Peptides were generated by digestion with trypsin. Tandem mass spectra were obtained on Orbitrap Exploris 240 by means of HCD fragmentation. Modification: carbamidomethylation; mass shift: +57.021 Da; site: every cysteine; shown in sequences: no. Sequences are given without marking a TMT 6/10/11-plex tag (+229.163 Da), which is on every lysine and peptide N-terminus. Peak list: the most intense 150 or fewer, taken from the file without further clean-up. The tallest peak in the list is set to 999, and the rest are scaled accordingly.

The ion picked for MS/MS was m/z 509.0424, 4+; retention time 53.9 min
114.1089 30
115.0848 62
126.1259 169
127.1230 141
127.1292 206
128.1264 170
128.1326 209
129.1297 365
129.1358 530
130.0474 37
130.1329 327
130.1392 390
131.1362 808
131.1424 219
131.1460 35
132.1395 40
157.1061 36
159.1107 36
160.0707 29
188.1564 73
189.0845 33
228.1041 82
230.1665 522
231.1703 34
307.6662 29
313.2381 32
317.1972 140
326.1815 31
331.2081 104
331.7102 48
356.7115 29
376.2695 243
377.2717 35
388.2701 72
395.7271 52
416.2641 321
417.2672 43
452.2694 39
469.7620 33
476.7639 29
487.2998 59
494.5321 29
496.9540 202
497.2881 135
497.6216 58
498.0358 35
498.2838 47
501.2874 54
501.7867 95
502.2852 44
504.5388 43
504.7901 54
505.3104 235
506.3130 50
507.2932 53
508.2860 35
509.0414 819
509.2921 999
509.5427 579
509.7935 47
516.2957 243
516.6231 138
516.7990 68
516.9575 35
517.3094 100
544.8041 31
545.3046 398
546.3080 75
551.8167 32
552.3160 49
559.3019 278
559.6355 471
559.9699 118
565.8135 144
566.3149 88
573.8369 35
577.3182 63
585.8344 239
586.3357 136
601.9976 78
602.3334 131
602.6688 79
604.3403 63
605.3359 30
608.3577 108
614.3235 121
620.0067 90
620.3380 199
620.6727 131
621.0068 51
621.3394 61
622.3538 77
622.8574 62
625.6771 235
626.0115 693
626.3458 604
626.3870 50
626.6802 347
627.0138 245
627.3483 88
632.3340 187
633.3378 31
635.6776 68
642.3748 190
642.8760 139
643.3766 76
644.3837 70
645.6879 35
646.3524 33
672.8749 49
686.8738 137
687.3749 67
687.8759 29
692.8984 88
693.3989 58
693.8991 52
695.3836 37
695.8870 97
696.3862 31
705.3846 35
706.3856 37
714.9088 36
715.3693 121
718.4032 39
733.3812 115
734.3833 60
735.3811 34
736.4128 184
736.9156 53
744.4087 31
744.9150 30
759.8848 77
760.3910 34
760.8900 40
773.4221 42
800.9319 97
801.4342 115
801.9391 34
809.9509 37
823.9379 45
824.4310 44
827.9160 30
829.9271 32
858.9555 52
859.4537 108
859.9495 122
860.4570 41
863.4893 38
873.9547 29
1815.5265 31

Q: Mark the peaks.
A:
- 126.1259: tag reporter
- 127.1230: tag reporter
- 127.1292: tag reporter
- 128.1264: tag reporter
- 128.1326: tag reporter
- 129.1297: tag reporter
- 129.1358: tag reporter
- 130.1329: tag reporter
- 130.1392: tag reporter
- 131.1362: tag reporter
- 131.1424: tag reporter
- 131.1460: tag reporter
- 132.1395: tag reporter M+1
- 189.0845: int ST
- 230.1665: whole tag
- 231.1703: whole tag M+1
- 317.1972: b1
- 331.2081: y3++
- 331.7102: y3++ M+1
- 376.2695: y1
- 377.2717: y1 M+1
- 388.2701: a2
- 395.7271: y4++
- 416.2641: b2
- 417.2672: b2 M+1
- 452.2694: y5++
- 487.2998: y2-H2O
- 496.9540: y10+++
- 497.2881: y10+++ M+1
- 497.6216: y10+++ M+2
- 501.7867: b7++
- 502.2852: b7++ M+1
- 504.5388: precursor-H2O++++
- 504.7901: precursor-NH3++++
- 505.3104: y2
- 506.3130: y2 M+1
- 507.2932: y6-H2O++
- 509.0414: precursor++++
- 509.2921: precursor++++ M+1
- 509.5427: precursor++++ M+2
- 509.7935: precursor++++ M+3
- 516.2957: y6++
- 516.7990: y6++ M+1
- 517.3094: a3
- 545.3046: b3
- 546.3080: b3 M+1
- 565.8135: b8++
- 566.3149: b8++ M+1
- 585.8344: y7-NH3++
- 586.3357: y7-NH3++ M+1
- 604.3403: a4
- 614.3235: b4-H2O
- 622.3538: b9++
- 622.8574: b9++ M+1
- 632.3340: b4
- 633.3378: b4 M+1
- 642.3748: y8-NH3++
- 642.8760: y8-NH3++ M+1
- 643.3766: y8-NH3++ M+2
- 686.8738: b10++
- 687.3749: b10++ M+1
- 687.8759: b10++ M+2
- 692.8984: y9-NH3++
- 693.3989: y9-NH3++ M+1
- 693.8991: y9-NH3++ M+2
- 705.3846: a5
- 715.3693: b5-H2O
- 733.3812: b5
- 734.3833: b5 M+1
- 735.3811: b5 M+2
- 736.4128: y10-NH3++
- 736.9156: y10-NH3++ M+1
- 773.4221: y4-NH3
- 800.9319: y11-NH3++
- 801.4342: y11-NH3++ M+1
- 801.9391: y11-NH3++ M+2

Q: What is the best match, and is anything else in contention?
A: {"SVESTLRQLEREK": 0.99}